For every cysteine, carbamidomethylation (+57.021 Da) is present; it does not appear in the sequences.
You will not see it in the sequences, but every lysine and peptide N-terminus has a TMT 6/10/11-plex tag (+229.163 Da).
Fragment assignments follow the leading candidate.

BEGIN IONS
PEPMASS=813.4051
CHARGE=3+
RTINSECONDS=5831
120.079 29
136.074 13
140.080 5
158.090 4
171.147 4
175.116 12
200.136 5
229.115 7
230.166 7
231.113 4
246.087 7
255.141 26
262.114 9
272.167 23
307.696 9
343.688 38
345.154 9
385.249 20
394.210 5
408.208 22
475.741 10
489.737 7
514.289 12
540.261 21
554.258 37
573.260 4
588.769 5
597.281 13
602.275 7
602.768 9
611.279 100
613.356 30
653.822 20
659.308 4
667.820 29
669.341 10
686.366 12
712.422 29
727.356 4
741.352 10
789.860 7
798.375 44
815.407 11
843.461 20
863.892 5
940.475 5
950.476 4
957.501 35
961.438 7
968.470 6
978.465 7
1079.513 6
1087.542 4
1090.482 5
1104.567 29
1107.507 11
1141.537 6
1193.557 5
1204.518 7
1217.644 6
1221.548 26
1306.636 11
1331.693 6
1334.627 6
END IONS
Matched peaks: 120.08 imm F | 136.07 imm Y | 158.09 y1-17 | 175.12 y1 | 229.12 int(VE) | 230.17 cleaved tag | 231.11 int(MV) | 246.09 int(NM) | 255.14 y2-17 | 262.11 int(FN) | 272.17 y2 | 343.69 b4^2 | 345.15 int(NMV) | 385.25 y3 | 408.21 b5^2 | 489.74 b6^2 | 514.29 y4 | 554.26 b7^2 | 602.28 b8-18^2 | 602.77 b8-17^2 | 611.28 b8^2 | 613.36 y5 | 659.31 b9-17^2 | 667.82 b9^2 | 669.34 b4-17 | 686.37 b4 | 712.42 y6 | 741.35 b10^2 | 789.86 b11-17^2 | 798.38 b11^2 | 815.41 b5 | 843.46 y7 | 863.89 b12^2 | 940.48 y8-17 | 950.48 a6 | 957.50 y8 | 961.44 b6-17 | 978.47 b6 | 1079.51 a7 | 1087.54 y9-17 | 1090.48 b7-17 | 1104.57 y9 | 1107.51 b7 | 1193.56 a8 | 1204.52 b8-17 | 1217.64 y10 | 1221.55 b8 | 1306.64 a9 | 1331.69 y11 | 1334.63 b9
Call: ARNDEYENLFNMVVEIPR 0.99
Mass error: -13.4 ppm
Share of listed intensity explained: 87%
Organism: Mus musculus
Precursor neutral mass: 2437.193 Da

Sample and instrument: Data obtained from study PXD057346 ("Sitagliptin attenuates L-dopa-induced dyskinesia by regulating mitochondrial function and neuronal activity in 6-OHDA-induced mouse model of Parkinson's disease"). The specimen is from Mus musculus. The study tests whether sitagliptin, an antidiabetic drug, reduces L-dopa-induced dyskinesia in a mouse model of Parkinson's disease made by unilateral 6-OHDA lesion. Lesioned mice received L-dopa with vehicle or with sitagliptin for 11 days, and striatal proteomes were compared by TMT 11-plex labelling with high-pH fractionation. Experimental condition: run type: fraction series; material: striatum; mixed conditions: vehicle + L-dopa and sitagliptin + L-dopa; fraction: fraction 01. Digested with trypsin. Spectra from Orbitrap Exploris 240, fragmentation method HCD.